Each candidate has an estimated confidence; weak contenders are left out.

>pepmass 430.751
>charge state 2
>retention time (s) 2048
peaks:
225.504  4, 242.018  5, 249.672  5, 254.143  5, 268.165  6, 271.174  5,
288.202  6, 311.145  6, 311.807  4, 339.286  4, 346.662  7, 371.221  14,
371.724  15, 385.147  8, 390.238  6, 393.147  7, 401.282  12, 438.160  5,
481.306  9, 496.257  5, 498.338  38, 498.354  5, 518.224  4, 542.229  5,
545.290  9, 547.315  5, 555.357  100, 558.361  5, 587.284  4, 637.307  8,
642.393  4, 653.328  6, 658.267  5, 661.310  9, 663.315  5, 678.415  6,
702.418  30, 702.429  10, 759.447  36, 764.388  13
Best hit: TGFGPILR (prob. 0.99)
Elemental formula: C40H65N11O10 | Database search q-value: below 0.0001 | Precursor neutral mass: 859.487 Da | Cleavage: one end was not made by the enzyme | Order not shown by the fragments: L7-R8
Marked peaks:
249.67  y4++
268.17  internal GPI
271.17  y2-NH3
288.20  y2
401.28  y3
481.31  y4-NH3
498.34  y4
555.36  y5
702.43  y6
759.45  y7

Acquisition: Taxonomy: Caulobacter vibrioides NA1000. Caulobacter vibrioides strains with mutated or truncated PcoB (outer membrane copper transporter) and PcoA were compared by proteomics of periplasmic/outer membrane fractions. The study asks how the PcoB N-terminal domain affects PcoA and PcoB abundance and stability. The sample: strain: NA1000; medium: PYE. Digested with trypsin. The instrument in this experiment was timsTOF Pro.